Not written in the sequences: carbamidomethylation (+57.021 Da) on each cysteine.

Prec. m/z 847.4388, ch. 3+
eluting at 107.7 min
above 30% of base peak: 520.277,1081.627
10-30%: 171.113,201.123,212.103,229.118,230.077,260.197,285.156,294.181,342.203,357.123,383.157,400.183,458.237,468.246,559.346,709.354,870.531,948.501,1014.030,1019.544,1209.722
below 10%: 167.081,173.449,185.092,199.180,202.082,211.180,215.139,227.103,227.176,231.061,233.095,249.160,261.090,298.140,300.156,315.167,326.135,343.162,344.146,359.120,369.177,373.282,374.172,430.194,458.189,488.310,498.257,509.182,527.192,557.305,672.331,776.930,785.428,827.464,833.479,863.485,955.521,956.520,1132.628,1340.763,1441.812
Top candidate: GLNDLDADGVQTMKPNPTLADLLK with an M+1 precursor
Match probability: 90%
Modified residues: none; Chemical formula: C109H183N29O38S; Share of listed intensity explained: 39%; Bond coverage: 15 of 23; Organism: Fusobacterium nucleatum; Order not shown by the fragments: G1-L2, A7-D8, G9-Q11, P15-N16, P17-L19, L23-K24
Marked peaks:
m/z 260.197: y2
m/z 373.282: y3
m/z 488.310: y4
m/z 559.346: y5
m/z 870.531: y8
m/z 1081.627: y10
m/z 1209.722: y11
m/z 1340.763: y12
m/z 1441.812: y13
m/z 863.485: y16(2+)
m/z 956.520: y18(2+)
m/z 1014.030: y19(2+)
m/z 171.113: b2
m/z 285.156: b3
m/z 400.183: b4
m/z 776.930: y14-NH3(2+)
m/z 383.157: b4-NH3
m/z 300.156: LDA internal
m/z 342.203: DLL internal
m/z 343.162: LND internal
m/z 344.146: DLD internal
m/z 359.120: DADG internal
m/z 458.189: NDLD internal
m/z 498.257: PTLAD internal

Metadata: Sample species: Fusobacterium nucleatum subsp. nucleatum ATCC 23726. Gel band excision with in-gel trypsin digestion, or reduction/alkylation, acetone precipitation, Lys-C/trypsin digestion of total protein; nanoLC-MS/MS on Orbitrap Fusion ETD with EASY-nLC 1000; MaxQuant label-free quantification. Sample details: strain: ATCC 23726; material: cells; genome: NZ_CP028109.1. The digesting enzyme was trypsin. The spectra come from Orbitrap Fusion, and fragmentation was by HCD.